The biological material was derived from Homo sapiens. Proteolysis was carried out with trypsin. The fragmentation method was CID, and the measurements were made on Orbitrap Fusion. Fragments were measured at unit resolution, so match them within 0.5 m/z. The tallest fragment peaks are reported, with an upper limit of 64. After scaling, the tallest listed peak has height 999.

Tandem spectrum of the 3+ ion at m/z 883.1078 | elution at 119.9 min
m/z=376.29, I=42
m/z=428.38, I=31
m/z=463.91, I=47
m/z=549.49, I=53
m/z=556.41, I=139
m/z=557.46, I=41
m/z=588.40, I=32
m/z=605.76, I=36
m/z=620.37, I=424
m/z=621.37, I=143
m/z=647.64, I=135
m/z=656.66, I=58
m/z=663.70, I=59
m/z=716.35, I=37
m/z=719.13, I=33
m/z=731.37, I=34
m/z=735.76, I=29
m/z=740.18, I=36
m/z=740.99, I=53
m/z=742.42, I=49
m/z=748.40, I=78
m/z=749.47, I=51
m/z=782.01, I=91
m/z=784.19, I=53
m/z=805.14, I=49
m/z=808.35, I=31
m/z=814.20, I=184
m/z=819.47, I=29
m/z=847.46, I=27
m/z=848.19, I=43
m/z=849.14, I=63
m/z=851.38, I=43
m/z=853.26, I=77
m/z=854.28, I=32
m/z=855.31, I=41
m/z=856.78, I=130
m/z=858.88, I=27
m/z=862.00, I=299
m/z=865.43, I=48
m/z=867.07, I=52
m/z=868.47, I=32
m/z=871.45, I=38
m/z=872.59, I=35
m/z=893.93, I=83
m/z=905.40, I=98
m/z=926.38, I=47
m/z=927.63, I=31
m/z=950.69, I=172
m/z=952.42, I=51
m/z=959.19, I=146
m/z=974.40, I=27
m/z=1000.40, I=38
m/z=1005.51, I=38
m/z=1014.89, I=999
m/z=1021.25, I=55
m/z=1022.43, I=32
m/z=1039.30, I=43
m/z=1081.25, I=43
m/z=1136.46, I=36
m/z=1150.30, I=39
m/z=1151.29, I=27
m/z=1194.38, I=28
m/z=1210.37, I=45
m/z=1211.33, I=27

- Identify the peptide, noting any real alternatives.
  (+229.16)-VNDHIC(+57.02)EITWEC(+57.02)LQPM(+15.99)K(+229.16) (confidence 99%)

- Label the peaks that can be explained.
  y1 = 376.29, b8 2+ = 605.76, y3 = 620.37, y3 isotope = 621.37, y4 = 748.40, b5 = 808.35, b11 2+ = 814.20, b12 2+ = 893.93, b13 2+ = 950.69, b14 2+ = 1014.89

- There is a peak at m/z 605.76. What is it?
  Ion b8 2+ is the peak at m/z 605.76: the first 8 residues (VNDHICEI), charge 2+.

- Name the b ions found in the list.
  b5, b8, b11, b12, b13 and b14.

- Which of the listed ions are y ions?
  y1, y3 and y4.

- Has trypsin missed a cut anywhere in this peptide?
  No.